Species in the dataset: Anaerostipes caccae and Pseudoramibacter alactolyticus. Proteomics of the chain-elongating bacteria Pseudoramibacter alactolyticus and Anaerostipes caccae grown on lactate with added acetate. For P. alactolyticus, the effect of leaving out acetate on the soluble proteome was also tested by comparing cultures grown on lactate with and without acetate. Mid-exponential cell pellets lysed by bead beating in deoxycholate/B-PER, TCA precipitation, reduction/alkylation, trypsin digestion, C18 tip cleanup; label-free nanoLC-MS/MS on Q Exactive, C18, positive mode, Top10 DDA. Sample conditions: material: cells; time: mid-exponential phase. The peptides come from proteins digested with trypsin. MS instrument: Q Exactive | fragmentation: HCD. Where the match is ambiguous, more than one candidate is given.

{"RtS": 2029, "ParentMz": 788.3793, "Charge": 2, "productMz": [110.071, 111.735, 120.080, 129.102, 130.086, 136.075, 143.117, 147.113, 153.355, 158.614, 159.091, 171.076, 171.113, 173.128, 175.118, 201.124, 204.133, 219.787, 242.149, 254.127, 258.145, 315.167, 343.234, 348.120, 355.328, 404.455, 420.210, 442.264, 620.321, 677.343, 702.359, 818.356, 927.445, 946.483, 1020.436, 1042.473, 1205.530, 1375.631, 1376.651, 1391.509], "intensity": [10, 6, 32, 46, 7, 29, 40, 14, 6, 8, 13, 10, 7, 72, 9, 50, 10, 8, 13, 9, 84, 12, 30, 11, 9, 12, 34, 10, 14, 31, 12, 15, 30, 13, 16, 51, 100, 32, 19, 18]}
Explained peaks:
- 147.113: y(1)
- 204.133: y(2)
- 420.210: y(4)
- 620.321: y(6)
- 677.343: y(7)
- 927.445: y(9)
- 1042.473: y(10)
- 1205.530: y(11)
- 1375.631: y(13)
- 201.124: b(2)
- 258.145: b(3)
- 129.102: y(1)-H2O
- 130.086: y(1)-NH3
- 315.167: y(3)-H2O
- 173.128: a(2)
- 143.117: int. IG-CO
- 171.113: int. IG
- 136.075: Imm-Y
Proposed sequence: SIGIYDSYGSISEGK
Match confidence: 99%
Molecular formula: C69H106N16O26
Monoisotopic mass: 1574.7464 Da
Error: -1.5 ppm
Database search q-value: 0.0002
Species: Anaerostipes caccae
Neutral mass: 1574.744 Da
Residues whose order the peaks leave open: S1-I2, S7-Y8, S10-I11, S12-E13